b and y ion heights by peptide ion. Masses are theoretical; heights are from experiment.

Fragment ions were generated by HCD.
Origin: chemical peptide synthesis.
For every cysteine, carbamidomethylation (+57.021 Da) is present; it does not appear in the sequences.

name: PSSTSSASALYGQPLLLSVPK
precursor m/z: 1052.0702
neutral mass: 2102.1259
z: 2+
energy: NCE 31
|Peak m/z|norm. int.|label|
|---:|---:|---:|
|244.166|100|y2+|
|866.571|40|y8+|
|1214.714|31|y11+|
|1051.651|30|y10+|
|430.266|21|y4+|
|889.426|21|b10+|
|1237.570|21|b13+|
|543.350|20|y5+|
|1485.868|18|y14+|
|1327.798|17|y12+|
|185.092|14|b2+|
|776.342|13|b9+|
|272.124|11|b3+|
|618.273|11|b7+|
|1398.836|11|y13+|
|147.113|10|y1+|
|343.234|10|y3+|
|373.172|10|b4+|
|705.305|10|b8+|
|656.434|9|y6+|
|460.204|7|b5+|
|1556.905|7|y15+|
|1643.937|6|y16+|
|547.236|5|b6+|
|994.630|5|y9+|
|1447.706|4|b15+|
|1730.969|4|y17+|
|1109.511|3|b12+|
|1560.790|3|b16+|

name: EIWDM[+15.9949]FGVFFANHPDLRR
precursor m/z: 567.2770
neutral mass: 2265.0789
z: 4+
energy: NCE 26
|Peak m/z|norm. int.|label|
|---:|---:|---:|
|636.833|100|y10++|
|563.299|65|y9++|
|489.765|35|y8++|
|714.878|33|y12++|
|222.656|29|y3++|
|424.891|23|y10+++|
|686.368|21|y11++|
|675.325|18|y16+++|
|788.413|18|y13++|
|454.246|10|y7++|
|613.298|10|y15+++|
|691.276|7|b5+|
|895.365|7|b7+|
|919.444|7|y15++|
|243.134|6|b2+|
|375.869|6|y9+++|
|861.930|6|y14++|
|175.119|4|y1+|
|525.944|4|y13+++|
|574.956|4|y14+++|
|994.434|4|b8+|
|328.696|1|y5++|
|397.225|1|y6++|
|457.914|1|y11+++|
|476.921|1|y12+++|
|544.240|1|b4+|
|793.443|1|y6+|

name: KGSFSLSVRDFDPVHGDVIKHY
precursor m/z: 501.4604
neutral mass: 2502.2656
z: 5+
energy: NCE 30
|Peak m/z|norm. int.|label|
|---:|---:|---:|
|484.751|100|y8++|
|670.336|97|b12++|
|388.877|75|y10+++|
|628.651|61|y16+++|
|182.081|50|y1+|
|319.140|31|y2+|
|582.812|30|y10++|
|507.256|29|b5+|
|666.346|19|y17+++|
|695.357|17|y18+++|
|420.224|15|b4+|
|615.636|14|b17+++|
|323.503|11|y8+++|
|447.235|11|y3+|
|534.285|11|y9++|
|718.862|11|b13++|
|330.197|10|y5++|
|539.288|9|b10++|
|577.293|9|b16+++|
|599.641|9|y15+++|
|831.436|8|y7+|
|416.222|7|y7++|
|620.340|6|b6+|
|744.380|6|y19+++|
|560.319|5|y4+|
|612.822|5|b11++|
|186.124|4|b2+|
|273.156|4|b3+|
|648.659|4|b18+++|
|768.396|4|b14++|
|137.081|3|b3++|
|403.724|3|b8++|
|558.286|3|b15+++|
|640.325|3|y11++|
|476.242|2|y12+++|
|481.775|2|b9++|
|659.388|2|y5+|
|774.414|2|y6+|
|968.495|2|y8+|
|280.663|1|y4++|
|354.190|1|b7++|
|359.861|1|b10+++|